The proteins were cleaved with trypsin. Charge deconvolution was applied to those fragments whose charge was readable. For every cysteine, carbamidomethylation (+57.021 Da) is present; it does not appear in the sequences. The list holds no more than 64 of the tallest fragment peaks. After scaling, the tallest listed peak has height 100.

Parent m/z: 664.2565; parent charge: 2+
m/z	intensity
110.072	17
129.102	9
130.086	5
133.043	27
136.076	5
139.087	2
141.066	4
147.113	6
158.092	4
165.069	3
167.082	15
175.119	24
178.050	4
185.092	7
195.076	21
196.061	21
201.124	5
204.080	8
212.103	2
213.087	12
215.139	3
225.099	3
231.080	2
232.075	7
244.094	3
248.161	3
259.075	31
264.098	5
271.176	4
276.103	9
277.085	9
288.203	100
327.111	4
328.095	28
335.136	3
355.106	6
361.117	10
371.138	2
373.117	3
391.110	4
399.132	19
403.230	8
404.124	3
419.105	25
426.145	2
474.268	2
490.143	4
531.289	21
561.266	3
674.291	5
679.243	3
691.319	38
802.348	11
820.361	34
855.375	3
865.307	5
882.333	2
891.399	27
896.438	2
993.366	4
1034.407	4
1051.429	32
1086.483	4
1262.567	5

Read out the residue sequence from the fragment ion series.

The precursor at m/z 664.2565 with charge 2+ has a neutral mass of 1326.498 Da.

From a start of water plus a proton (19.018), the y ions read from the C-terminal end:
y1 175.119: +156.101 = R
y2 288.203: +113.084 = L/I
y3 403.230: +115.027 = D
y4 474.268: +71.038 = A
y5 531.289: +57.021 = G
y6 691.319: +160.030 = C(+57.02)
y7 820.361: +129.042 = E
y8 891.399: +71.038 = A
y9 1051.429: +160.030 = C(+57.02)
Last y -> MH+ (whole peptide): 276.08 = a gap that could be E + M(+15.99)

Combined: (276.08 Da)CAECGADLR. These steps give only the mass of each gap. Mass does not tell L from I, so L stands for either.

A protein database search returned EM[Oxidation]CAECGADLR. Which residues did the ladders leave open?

276.08 = EM[Oxidation] (calculated 276.078)
Calculated mass 1326.500 Da; observed 1326.498 Da.

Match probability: 99%
Fragment matches: {"Imm-C(cam)": 133.043, "y1-NH3": 158.092, "y1": 175.119, "int. CA-CO": 204.080, "b2-CH4SO": 213.087, "int. CA": 232.075, "int. GAD": 244.094, "b2-H2O": 259.075, "y2-NH3": 271.176, "b2": 277.085, "y2": 288.203, "int. CAE": 361.117, "b3-CH4SO": 373.117, "y3": 403.230, "int. CGAD": 404.124, "b3-H2O": 419.105, "y4": 474.268, "b4-H2O": 490.143, "y5": 531.289, "y6-NH3": 674.291, "y6": 691.319, "y7-H2O": 802.348, "y7": 820.361, "y8": 891.399, "y9-NH3": 1034.407, "y9": 1051.429}